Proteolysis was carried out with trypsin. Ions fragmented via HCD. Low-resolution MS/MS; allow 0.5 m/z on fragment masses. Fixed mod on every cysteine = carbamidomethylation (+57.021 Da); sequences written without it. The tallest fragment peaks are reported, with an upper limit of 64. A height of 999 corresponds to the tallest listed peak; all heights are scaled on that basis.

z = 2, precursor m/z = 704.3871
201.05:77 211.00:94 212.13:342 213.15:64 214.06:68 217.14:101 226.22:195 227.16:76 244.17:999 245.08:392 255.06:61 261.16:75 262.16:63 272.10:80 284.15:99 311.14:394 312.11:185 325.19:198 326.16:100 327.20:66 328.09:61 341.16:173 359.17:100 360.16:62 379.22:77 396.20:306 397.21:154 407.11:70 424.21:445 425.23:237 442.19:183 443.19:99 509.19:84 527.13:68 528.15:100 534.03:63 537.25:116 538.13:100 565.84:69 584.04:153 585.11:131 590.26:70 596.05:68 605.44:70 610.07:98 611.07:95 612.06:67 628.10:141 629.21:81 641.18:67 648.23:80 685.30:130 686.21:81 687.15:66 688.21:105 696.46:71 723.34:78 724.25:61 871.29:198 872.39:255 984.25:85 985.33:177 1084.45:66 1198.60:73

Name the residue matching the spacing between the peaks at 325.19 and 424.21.
The separation is 99.02, consistent with valine (V) at residue mass 99.07.

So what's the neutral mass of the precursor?
Subtract 1.00728 from the m/z and multiply the result by 2: 1406.760 Da.

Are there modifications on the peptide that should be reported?
No modifications to list.

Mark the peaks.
{"244.17": "y2+ +PK", "359.17": "y3+ +D", "527.13": "y5+ +PA", "685.30": "y7+ +TG", "871.29": "y8+ +W", "211.00": "b2+ +LP", "325.19": "b3+ +N", "424.21": "b4+ +V", "537.25": "b5+ +I", "723.34": "b6+ +W", "341.16": "y3-H2O+", "509.19": "y5-H2O+", "590.26": "y11-H2O++", "407.11": "b4-NH3+", "396.20": "a4+"}

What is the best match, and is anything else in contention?
LPNVIWTGPADPK
Estimated confidence: firm

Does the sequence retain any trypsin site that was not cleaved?
Count: 0.